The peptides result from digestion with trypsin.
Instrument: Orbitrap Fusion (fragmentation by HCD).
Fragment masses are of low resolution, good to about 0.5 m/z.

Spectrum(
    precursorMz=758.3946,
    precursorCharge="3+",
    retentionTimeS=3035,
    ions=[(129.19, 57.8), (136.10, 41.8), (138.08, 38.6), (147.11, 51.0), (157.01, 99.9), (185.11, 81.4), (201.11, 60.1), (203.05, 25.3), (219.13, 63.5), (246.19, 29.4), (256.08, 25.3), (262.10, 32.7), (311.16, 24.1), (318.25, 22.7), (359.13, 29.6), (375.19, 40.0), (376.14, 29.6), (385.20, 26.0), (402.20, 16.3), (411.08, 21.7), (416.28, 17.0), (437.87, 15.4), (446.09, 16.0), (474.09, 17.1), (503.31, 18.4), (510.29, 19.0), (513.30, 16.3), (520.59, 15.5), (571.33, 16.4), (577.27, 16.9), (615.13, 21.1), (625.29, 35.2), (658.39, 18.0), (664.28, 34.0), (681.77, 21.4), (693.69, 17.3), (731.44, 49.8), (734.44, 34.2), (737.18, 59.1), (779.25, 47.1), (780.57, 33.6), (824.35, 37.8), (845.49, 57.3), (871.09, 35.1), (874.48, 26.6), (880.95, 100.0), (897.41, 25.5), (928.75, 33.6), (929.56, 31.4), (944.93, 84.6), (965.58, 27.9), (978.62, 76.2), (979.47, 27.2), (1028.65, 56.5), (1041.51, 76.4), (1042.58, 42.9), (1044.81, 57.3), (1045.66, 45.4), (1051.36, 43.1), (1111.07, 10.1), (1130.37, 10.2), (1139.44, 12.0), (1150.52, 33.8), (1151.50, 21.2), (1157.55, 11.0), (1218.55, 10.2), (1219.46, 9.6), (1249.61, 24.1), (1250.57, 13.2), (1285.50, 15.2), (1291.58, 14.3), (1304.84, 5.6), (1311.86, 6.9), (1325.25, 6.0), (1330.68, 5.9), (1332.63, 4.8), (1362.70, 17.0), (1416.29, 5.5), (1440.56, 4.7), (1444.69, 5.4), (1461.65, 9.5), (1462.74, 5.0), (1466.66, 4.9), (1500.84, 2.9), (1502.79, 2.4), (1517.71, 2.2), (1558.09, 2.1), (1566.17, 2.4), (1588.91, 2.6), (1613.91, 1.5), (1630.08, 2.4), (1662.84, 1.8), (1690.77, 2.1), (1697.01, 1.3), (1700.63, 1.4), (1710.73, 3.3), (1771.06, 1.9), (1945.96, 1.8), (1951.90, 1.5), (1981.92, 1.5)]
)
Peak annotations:
* 577.27 = y5
* 664.28 = y6
* 779.25 = y7
* 1051.36 = y10
* 1150.52 = y11
* 1249.61 = y12
* 625.29 = y12++
* 1362.70 = y13
* 681.77 = y13++
* 1461.65 = y14
* 731.44 = y14++
* 780.57 = y15++
* 845.49 = y16++
* 880.95 = y17++
* 944.93 = y18++
* 1044.81 = y20++
* 185.11 = b2
* 256.08 = b3
* 385.20 = b4
* 513.30 = b5
* 1697.01 = b17
* 359.13 = y3-NH3
* 1444.69 = y14-NH3
* 157.01 = a2 or y1-H2O
* 1151.50 = y11 13C
* 1250.57 = y12 13C
* 1462.74 = y14 13C
Leading candidate: ALAEQAEVVLVVGSKN[+0.9840]SSNSNR (98%)
Molecular formula: C94H161N29O36
Mass error: -1.7 ppm
Matched intensity: 39%
Cleavages seen: 14 of 21
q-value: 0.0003